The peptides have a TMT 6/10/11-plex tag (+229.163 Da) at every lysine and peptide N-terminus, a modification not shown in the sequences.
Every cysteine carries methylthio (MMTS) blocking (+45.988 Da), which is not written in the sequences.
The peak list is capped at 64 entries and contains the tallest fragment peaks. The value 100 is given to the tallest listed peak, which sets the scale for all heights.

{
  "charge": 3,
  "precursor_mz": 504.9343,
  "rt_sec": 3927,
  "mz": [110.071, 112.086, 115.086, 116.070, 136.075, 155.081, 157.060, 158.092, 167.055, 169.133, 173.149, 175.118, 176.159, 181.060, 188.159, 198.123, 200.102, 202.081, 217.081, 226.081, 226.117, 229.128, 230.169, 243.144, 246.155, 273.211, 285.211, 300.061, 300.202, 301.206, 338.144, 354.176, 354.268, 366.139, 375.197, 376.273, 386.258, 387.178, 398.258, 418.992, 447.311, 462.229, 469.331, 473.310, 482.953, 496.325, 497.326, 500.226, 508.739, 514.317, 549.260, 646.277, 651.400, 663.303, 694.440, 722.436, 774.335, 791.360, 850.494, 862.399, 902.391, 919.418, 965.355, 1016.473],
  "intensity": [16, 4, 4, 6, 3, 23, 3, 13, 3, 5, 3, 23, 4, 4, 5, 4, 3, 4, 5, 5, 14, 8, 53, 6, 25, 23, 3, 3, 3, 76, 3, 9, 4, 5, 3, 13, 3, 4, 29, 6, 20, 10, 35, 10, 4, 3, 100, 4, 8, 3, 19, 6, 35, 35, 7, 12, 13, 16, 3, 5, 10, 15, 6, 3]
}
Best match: APVPGAQNSSEAR (confident, 99%)
PTMs: only the fixed ones
Molecular formula: C60[13C]4H106N19[15N]O22
Precursor error: -5.6 ppm
Matched intensity: 80%
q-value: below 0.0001
Species: Rattus norvegicus
Residues whose order the peaks leave open: none
Peak identities:
497.33  b3
301.21  b1
230.17  cleaved tag
469.33  a3
663.30  y6
651.40  b5
398.26  b2
246.16  y2
155.08  int. PG
273.21  a1
175.12  y1
549.26  y5
791.36  y7
919.42  y9
226.12  int. PGA
158.09  y1-NH3
774.34  y7-NH3
722.44  b6
462.23  y4
902.39  y9-NH3
354.18  int. PGAQ
229.13  y2-NH3
508.74  y10++
694.44  a6
646.28  y6-NH3
862.40  y8
217.08  int. SE
112.09  imm(R-NH3)
500.23  y10-NH3++
202.08  int. NS
387.18  y7-H2O++
200.10  int. AQ
1016.47  y10
850.49  b7
375.20  y3

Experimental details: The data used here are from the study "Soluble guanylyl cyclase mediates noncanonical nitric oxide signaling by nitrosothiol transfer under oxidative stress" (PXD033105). The study's record names Mus musculus and Rattus norvegicus. The protein sample was treated with trypsin for digestion. The peptides were measured on Q Exactive HF.